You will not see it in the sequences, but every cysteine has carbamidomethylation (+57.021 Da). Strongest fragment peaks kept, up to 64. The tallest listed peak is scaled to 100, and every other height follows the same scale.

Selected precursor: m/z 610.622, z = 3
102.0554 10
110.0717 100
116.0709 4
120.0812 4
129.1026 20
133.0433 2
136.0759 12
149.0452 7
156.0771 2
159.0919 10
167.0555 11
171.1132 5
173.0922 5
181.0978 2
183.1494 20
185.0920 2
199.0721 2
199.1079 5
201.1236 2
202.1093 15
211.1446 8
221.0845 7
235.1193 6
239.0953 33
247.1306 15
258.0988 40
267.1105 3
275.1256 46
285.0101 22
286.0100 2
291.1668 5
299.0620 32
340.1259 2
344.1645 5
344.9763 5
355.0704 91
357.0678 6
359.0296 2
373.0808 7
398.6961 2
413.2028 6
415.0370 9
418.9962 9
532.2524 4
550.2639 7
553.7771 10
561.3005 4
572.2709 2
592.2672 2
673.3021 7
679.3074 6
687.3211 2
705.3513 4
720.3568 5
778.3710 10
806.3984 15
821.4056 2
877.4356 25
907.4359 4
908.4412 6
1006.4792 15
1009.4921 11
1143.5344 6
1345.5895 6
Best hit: HHPISDHEATLRCWA 0.50; or HHPLSDHEATLRCWA 0.50
Observed mass: 1828.844 Da
Assigned peaks (best match): 102.0554 = imm E, 110.0717 = imm H, 133.0433 = imm C(cam), 159.0919 = imm W, 247.1306 = a2, 275.1256 = b2, 340.1259 = int SDH, 344.1645 = b6++, 413.2028 = int PISD, 550.2639 = int PISDH, 572.2709 = y9++, 592.2672 = y4, 673.3021 = y11++, 679.3074 = int PISDHE, 687.3211 = b6, 705.3513 = y5, 778.3710 = y13++, 806.3984 = y6, 877.4356 = y7, 1006.4792 = y8, 1143.5344 = y9, 1345.5895 = y11

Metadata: The analysed material came from Homo sapiens. Recorded for this sample: strain: EBV-transformed B-lymphoblastoid cell line; material: cells; medium: RPMI with 10% fetal calf serum; extract: HLA-DQ bound peptides, anti-DQ affinity purification and acid elution; method: nano-LC C18, Q Exactive data-dependent acquisition, positive mode. The data were collected using HCD fragmentation.